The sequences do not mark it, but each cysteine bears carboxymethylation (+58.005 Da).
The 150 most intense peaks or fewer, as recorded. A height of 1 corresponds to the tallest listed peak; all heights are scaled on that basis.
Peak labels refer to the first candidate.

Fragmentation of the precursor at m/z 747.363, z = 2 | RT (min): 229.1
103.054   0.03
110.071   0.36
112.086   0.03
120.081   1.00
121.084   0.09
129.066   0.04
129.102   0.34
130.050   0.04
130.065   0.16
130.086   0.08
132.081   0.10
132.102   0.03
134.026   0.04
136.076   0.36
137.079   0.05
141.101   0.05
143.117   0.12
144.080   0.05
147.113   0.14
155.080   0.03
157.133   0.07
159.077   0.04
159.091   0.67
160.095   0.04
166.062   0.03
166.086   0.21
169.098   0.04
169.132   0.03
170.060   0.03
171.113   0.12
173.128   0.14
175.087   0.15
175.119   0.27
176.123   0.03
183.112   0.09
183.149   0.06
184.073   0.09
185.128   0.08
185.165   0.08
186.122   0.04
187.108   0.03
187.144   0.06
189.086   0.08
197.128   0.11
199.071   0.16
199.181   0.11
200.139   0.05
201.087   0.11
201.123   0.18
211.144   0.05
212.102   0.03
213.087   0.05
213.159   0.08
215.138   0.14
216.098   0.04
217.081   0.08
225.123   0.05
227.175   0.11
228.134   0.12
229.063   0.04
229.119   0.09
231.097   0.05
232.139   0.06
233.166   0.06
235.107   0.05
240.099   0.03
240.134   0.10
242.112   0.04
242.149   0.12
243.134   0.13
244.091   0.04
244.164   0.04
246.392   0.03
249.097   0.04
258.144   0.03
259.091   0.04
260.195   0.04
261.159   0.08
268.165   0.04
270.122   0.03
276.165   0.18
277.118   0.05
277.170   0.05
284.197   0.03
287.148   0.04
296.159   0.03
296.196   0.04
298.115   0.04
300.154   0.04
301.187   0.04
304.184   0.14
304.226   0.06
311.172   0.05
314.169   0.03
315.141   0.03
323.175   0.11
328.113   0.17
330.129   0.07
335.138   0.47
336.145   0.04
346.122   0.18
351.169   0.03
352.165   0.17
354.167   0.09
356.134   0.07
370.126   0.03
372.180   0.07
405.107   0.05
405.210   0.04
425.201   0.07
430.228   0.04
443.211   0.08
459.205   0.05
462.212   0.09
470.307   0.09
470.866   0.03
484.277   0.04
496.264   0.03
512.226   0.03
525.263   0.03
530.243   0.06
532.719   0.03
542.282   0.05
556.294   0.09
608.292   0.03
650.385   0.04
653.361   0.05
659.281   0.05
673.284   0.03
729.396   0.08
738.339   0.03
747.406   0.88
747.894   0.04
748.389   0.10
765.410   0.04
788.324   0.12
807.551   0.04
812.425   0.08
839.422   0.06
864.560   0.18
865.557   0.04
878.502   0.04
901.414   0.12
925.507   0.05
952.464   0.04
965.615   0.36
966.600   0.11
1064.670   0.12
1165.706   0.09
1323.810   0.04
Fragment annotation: 120.08 [F immonium]; 159.09 [W immonium]; 166.09 [y1]; 346.12 [b3]; 352.17 [y2]; 328.11 [b3-H2O]; 199.07 [b2-H2O]; 788.32 [b7]; 901.41 [b8]; 462.21 [y3-H2O]; 121.08 [F immonium isotope]; 443.21 [internal ELAE]; 189.09 [a2]; 217.08 [b2]; 330.13 [internal AEE]; 530.24 [b5]; 459.21 [b4]; 659.28 [b6]; 484.28 [internal ELLQ]; 160.10 [W immonium isotope]; 314.17 [internal ELA]; 296.16 [internal ELA-H2O]; 512.23 [b5-H2O]
Top candidate: DTELAEELLQWF
Probability: 98%
Close rivals: -
Modified residues: none
Share of listed intensity explained: 25%
Bonds covered: 9 of 11
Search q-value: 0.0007
Peptide ends: one end was not made by the enzyme
Stretches of unproven order: D1-T2, L9-Q10

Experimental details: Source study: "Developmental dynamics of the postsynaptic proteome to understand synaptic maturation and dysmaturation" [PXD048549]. Species listed for the study: Callithrix jacchus and Mus musculus. Sample conditions: health: normal; time: adult; extract: postsynaptic density fraction. Protease used: trypsin. MS2 spectra: HCD, acquired on Q Exactive HF-X.